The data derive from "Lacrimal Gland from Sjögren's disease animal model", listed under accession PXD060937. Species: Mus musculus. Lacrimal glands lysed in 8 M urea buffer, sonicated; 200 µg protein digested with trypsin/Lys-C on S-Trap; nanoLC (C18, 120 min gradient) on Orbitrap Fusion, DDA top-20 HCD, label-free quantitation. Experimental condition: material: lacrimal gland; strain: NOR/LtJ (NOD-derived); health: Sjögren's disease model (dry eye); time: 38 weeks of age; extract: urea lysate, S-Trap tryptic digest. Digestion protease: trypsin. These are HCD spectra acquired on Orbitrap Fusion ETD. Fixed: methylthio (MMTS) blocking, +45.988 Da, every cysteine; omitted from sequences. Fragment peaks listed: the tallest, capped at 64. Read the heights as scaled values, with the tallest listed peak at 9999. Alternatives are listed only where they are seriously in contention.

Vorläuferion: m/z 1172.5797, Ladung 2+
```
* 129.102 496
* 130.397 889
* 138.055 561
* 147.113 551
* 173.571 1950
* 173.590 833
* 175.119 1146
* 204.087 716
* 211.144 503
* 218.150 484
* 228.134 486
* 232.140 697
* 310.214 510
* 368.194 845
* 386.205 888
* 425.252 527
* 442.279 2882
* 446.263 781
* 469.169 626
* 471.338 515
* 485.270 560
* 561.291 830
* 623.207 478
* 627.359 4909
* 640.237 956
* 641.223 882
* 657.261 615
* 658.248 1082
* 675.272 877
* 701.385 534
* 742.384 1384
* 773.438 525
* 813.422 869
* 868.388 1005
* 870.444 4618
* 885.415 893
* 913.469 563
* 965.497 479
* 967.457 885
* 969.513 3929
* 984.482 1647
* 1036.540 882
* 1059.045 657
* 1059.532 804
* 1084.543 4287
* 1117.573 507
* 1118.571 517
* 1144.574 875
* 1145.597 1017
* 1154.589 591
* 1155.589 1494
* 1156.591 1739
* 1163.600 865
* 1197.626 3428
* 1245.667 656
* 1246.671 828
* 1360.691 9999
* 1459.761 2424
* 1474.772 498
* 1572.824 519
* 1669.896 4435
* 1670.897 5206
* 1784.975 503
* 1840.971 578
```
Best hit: GANSSSGNPLVYLDVGADGQPLGR
How sure: 99%
Next best: none in contention
Calculated mass: 2343.1455 Da | Intensity explained: 68% | Backbone bonds with an ion: 14 of 23 | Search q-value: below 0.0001 | Precursor neutral mass: 2343.145 Da
Peak labels:
175.12	y1
232.14	y2
442.28	y4
627.36	y6
742.38	y7
813.42	y8
870.44	y9
969.51	y10
1084.54	y11
1197.63	y12
1360.69	y13
1459.76	y14
1669.90	y16
1840.97	y18
675.27	b8
885.42	b10
984.48	b11
425.25	y4-NH3
657.26	b8-H2O
658.25	b8-NH3
868.39	b10-NH3
967.46	b11-NH3
211.14	internal PL
228.13	internal VGA
310.21	internal PLV
701.39	internal PLVYLD
1670.90	y16 iso1